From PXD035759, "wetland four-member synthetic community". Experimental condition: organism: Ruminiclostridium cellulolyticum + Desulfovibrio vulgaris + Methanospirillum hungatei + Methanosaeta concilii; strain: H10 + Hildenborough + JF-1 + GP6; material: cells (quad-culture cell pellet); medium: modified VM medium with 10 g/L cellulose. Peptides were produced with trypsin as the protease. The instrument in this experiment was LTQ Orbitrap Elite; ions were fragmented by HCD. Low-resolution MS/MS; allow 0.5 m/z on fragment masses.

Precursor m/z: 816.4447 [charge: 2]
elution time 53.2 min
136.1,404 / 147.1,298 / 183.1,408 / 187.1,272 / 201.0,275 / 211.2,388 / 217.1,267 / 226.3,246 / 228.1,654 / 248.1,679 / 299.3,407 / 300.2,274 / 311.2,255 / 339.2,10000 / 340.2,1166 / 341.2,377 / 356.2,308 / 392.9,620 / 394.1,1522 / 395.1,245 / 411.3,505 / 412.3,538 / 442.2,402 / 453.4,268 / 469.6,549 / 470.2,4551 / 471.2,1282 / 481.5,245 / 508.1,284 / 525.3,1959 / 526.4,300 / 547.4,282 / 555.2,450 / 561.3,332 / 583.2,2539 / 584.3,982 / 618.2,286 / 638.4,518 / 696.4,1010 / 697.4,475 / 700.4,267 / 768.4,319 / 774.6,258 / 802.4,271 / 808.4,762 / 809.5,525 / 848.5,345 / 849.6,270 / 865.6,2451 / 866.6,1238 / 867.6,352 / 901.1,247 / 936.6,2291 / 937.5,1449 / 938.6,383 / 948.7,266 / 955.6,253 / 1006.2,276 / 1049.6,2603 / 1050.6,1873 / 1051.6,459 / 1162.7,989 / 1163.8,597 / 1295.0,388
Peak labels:
ion	m/z
Y immonium	136.1
y1	147.1
a2	183.1
b2	211.2
y2	248.1
a3	311.2
b3	339.2
y3	411.3
a4	442.2
b4	470.2
b4 isotope	471.2
y4	525.3
y4 isotope	526.4
b5	583.2
b5 isotope	584.3
y5	638.4
b6	696.4
b6 isotope	697.4
y8-NH3	848.5
y8	865.6
y8 isotope	866.6
y9	936.6
y9 isotope	937.5
y10	1049.6
y10 isotope	1050.6
y11	1162.7
y11 isotope	1163.8
Peptide call: (pyro)-QVQMILAGGLLNYTK, probability 99%
Modified residues: cyclisation to pyroglutamate on the N-terminus | Precursor error: -0.3 ppm | Share of listed intensity explained: 73% | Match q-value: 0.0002 | Protein: Aconitate hydratase (Ccel_2176, B8I485) | Location: 624-638 | Measured neutral mass: 1630.875 Da